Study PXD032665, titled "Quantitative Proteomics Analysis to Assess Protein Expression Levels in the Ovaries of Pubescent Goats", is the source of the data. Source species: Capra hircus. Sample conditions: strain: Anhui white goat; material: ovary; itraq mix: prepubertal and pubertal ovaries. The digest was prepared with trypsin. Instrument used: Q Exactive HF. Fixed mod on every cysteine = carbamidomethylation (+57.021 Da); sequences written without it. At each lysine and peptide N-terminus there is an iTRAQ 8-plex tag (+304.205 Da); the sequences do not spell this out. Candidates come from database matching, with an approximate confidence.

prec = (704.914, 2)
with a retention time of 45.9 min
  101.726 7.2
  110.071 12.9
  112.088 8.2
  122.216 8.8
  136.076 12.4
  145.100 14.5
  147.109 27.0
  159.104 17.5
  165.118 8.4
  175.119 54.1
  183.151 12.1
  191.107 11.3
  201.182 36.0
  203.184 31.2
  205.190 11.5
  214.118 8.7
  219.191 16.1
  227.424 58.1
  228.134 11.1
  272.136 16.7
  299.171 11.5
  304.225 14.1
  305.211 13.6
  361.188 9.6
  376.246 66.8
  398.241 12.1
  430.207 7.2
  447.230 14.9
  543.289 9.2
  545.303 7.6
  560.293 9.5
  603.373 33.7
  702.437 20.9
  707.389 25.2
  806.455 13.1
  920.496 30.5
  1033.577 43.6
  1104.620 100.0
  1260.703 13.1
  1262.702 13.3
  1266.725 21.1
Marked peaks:
376.246  b1
175.119  y1
1033.577  y9
603.373  b3
920.496  y8
707.389  y6
702.437  b4
272.136  y2-NH3
447.230  y4
305.211  intact tag
806.455  y7
361.188  internal NVF
543.289  y5-NH3
112.088  immonium R-NH3
430.207  y4-NH3
Suggested sequence: AINVFISANR
How sure: 99%
Modifications: only the fixed ones | Theoretical neutral mass: 1407.8141 Da | Explained intensity: 42% | Bond coverage: 6 of 9 | Residues the ladder does not order: F5-I6, S7-N9